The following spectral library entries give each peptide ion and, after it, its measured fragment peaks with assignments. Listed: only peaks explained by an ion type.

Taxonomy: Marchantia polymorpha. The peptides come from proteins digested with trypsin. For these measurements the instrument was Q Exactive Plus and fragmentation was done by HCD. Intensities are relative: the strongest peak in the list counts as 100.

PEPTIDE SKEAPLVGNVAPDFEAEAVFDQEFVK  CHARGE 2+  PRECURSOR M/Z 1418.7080
1770.8169[100] [y15+]
1066.5834[93] [b11+]
725.4163[79] [b7+]
1841.8572[64] [y16+]
995.5482[56] [b10+]
912.4423[44] [y7+]
1211.1024[44] [y22++]
650.3485[43] [y5+]
2111.9878[34] [y19+]
1410.1962[31] [precursor-NH3++]
416.2120[30] [b4+]
393.2494[28] [y3+]
1558.7314[26] [y13+]
626.3491[22] [b6+]
765.3727[22] [y6+]
580.3433[22] [PLVGNV internal]
1282.6169[21] [y11+]
1082.5496[20] [y9+]
697.4203[19] [a7+]
1278.6704[19] [b13+]
896.4766[17] [b9+]
1049.5662[16] [b11-NH3+]
1011.5106[15] [y8+]
1409.6959[14] [precursor-H2O++]
1940.9109[13] [y17+]
782.4433[12] [b8+]
1246.6207[12] [y23++]
978.5187[12] [b10-NH3+]
522.2898[11] [y4+]
216.1333[11] [b2+]
147.1121[11] [y1+]
310.2099[10] [PLV internal]
211.1438[10] [PL internal]
1924.9655[10] [b19+]
481.2768[10] [PLVGN internal]
967.5559[9] [a10+]
1754.8687[9] [b17+]
129.1021[9] [y1-H2O+]
633.3190[8] [y5-NH3+]
879.4459[8] [b9-NH3+]
1554.7512[6] [b15+]
246.1800[6] [y2+]
1222.5624[6] [b23++]
520.1989[6] [FDQE internal]
Certainty: 99%

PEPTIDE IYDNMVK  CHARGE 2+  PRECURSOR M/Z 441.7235
769.3532[100] [y6+]
136.0756[86] [immonium Y]
606.2919[58] [y5+]
249.1594[55] [a2+]
129.1022[35] [y1-H2O+]
393.1396[28] [YDN internal]
361.1169[27] [DNM internal]
147.1125[26] [y1+]
491.2651[21] [y4+]
246.1802[21] [y2+]
130.0865[15] [y1-NH3+]
524.1816[14] [YDNM internal]
377.2231[9] [y3+]
460.1838[8] [DNMV internal]
345.1578[7] [NMV internal]
104.0531[6] [immonium M]
277.1545[5] [b2+]
Certainty: 99%

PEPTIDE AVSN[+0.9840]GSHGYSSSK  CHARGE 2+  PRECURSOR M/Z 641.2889
556.2352[100] [y11++]
143.1177[94] [a2+]
1111.4629[61] [y11+]
171.1124[47] [b2+]
512.7188[31] [y10++]
455.2059[23] [y9++]
1024.4323[19] [y10+]
628.2928[18] [y6+]
234.1443[18] [y2+]
547.2299[17] [y11-H2O++]
147.1125[16] [y1+]
909.4030[16] [y9+]
129.1022[14] [y1-H2O+]
1093.4539[11] [y11-H2O+]
765.3501[10] [y7+]
605.7702[8] [y12++]
632.2797[7] [precursor-H2O++]
258.1448[7] [b3+]
408.2085[7] [y4+]
852.3832[6] [y8+]
130.0863[6] [y1-NH3+]
383.1784[6] [y7++]
571.2711[5] [y5+]
216.1342[5] [y2-H2O+]
110.0715[3] [immonium H]
321.1768[3] [y3+]
426.6954[3] [y8++]
503.7157[3] [y10-H2O++]
596.7610[3] [y12-H2O++]
187.1075[3] [VS internal]
961.4021[2] [b10+]
446.2001[2] [y9-H2O++]
874.3659[2] [b9+]
260.0874[2] [SN[+0.9840]G internal]
Certainty: 99%

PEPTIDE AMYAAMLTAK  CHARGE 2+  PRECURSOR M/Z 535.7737
136.0754[100] [immonium Y]
175.0896[82] [a2+]
868.4583[58] [y8+]
705.3951[44] [y7+]
634.3586[40] [y6+]
203.0843[37] [b2+]
129.1022[32] [y1-H2O+]
147.1126[27] [y1+]
104.0528[19] [immonium M]
319.1968[19] [y3+]
563.3225[15] [y5+]
218.1486[12] [y2+]
130.0856[12] [y1-NH3+]
366.1459[12] [b3+]
432.2802[10] [y4+]
306.1447[9] [YAA internal]
201.1226[9] [y2-NH3+]
Certainty: 99%